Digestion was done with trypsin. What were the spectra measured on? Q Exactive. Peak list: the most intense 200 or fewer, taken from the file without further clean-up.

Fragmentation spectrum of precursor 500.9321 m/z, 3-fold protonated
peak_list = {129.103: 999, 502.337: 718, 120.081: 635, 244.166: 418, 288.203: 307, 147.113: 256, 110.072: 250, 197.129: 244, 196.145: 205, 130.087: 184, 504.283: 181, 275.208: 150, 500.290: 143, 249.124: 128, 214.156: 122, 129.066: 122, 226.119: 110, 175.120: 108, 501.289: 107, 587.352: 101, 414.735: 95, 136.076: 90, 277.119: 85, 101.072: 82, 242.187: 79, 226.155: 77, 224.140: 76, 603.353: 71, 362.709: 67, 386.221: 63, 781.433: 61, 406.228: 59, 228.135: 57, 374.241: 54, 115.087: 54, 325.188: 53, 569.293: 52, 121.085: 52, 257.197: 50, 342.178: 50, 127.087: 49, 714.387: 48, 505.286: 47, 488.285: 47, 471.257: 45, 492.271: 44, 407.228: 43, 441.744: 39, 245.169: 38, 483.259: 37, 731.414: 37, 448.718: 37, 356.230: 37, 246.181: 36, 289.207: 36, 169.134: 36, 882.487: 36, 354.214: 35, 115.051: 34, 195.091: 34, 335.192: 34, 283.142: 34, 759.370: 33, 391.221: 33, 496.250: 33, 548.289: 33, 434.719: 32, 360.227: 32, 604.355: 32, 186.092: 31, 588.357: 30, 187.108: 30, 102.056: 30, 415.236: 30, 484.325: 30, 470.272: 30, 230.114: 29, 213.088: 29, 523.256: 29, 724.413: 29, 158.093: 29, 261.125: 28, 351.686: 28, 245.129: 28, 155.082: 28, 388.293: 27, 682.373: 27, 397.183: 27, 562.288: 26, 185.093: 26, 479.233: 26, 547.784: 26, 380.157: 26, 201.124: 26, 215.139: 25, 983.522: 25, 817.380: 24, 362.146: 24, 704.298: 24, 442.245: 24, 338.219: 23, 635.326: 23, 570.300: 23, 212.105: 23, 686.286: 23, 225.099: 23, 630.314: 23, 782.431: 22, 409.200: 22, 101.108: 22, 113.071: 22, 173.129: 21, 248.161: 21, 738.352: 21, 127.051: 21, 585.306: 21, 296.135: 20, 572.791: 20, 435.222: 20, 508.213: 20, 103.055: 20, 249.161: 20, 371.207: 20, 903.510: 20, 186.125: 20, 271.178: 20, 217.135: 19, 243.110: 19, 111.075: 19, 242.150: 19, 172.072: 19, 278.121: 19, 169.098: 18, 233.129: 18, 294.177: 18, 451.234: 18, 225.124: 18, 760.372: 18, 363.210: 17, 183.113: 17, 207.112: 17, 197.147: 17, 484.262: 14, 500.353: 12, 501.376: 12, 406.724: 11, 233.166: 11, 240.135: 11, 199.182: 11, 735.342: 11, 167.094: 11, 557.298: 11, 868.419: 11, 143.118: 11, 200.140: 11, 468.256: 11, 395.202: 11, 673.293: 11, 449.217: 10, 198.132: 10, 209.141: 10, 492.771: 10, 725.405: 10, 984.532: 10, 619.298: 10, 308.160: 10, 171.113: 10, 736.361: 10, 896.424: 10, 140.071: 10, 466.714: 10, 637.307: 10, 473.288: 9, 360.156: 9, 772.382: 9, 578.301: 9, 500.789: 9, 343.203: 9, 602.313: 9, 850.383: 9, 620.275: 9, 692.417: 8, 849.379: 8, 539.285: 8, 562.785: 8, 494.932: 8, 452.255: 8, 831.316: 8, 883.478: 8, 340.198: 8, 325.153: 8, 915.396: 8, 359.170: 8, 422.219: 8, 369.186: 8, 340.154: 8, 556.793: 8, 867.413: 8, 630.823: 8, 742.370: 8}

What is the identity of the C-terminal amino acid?
That is lysine (K).

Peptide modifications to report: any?
Negative.

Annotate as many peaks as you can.
y1 +K: 147.113
y2 +V: 246.181
y3 +N: 360.227
y4 +Q: 488.285
y5 +V: 587.352
y5^2: 294.177
y6 +H: 724.413
y6^2: 362.709
y7 +G: 781.433
y7^2: 391.221
y8 +T: 882.487
y8^2: 441.744
y9 +T: 983.522
y9^2: 492.271
y10^2 +E: 556.793
y11^2 +F: 630.314
b2 +QI: 242.150
y1-H2O: 129.103
y1-NH3: 130.087
y3-NH3: 343.203
y4-H2O: 470.272
y4-NH3: 471.257
y9-H2O^2: 483.259
y10-H2O^2: 547.784
b2-H2O: 224.140
b2-NH3: 225.124
b3-H2O: 371.207
b7-H2O: 759.370
b8-H2O: 896.424
b8-H2O^2: 448.718
b10-H2O^2: 562.288
a1: 101.072
a2: 214.156
prec-H2O^3: 494.932
int(TGH): 296.135
int(VQN): 342.178
int(TGHV): 395.202
int(TTGH): 397.183
immonium K: 101.108
immonium E: 102.056
immonium H: 110.072
immonium F: 120.081
immonium H+i: 111.075
immonium F+i: 121.085
y6^2+i: 363.210
y8^2+i: 442.245
b8-H2O^2+i: 449.217
y9^2+i: 492.771
y10-H2O^2+i: 548.289
b10-H2O^2+i: 562.785
y5+i: 588.357
b7-H2O+i: 760.372
y7+i: 782.431
y9+i: 984.532

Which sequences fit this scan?
QIFETTGHVQNVK
ID confidence: high

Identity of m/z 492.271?
m/z 492.271: y9^2, the last 9 residues (TTGHVQNVK), charge 2+.